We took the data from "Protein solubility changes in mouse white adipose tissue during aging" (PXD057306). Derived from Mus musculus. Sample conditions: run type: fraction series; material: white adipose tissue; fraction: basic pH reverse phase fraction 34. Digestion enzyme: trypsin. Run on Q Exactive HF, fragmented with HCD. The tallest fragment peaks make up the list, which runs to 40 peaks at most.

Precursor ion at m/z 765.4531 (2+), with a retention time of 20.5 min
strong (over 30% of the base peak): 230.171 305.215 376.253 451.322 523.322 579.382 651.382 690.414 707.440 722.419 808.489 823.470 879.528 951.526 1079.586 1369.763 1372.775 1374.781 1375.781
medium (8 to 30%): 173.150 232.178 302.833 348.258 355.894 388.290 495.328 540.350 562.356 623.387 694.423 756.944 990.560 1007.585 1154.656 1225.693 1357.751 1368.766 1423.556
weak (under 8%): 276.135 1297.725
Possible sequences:
1. [TMTpro]-AFQATQQK[TMTpro] [almost certain, 99%]
Modifications: a TMTpro tag on the N-terminus and a TMTpro tag on K8
Calculated monoisotopic mass: 1528.8859 Da
Mass error: +3.8 ppm
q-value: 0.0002
From protein: Histone-lysine N-methyltransferase SETD7 (Setd7, Q8VHL1)
Location: 359-366
Organism: Mus musculus
Observed mass: 1528.892 Da
Stretches of unproven order: none
Matched peaks: 451.322 is y(1), 579.382 is y(2), 707.440 is y(3), 808.489 is y(4), 879.528 is y(5), 1007.585 is y(6), 1154.656 is y(7), 376.253 is b(1), 523.322 is b(2), 651.382 is b(3), 722.419 is b(4), 823.470 is b(5), 951.526 is b(6), 1079.586 is b(7), 562.356 is y(2)-NH3, 690.414 is y(3)-NH3, 990.560 is y(6)-NH3, 348.258 is a(1), 495.328 is a(2), 623.387 is a(3), 694.423 is a(4), 756.944 is parent-NH3 2+, 276.135 is int FQ, 305.215 is tag ion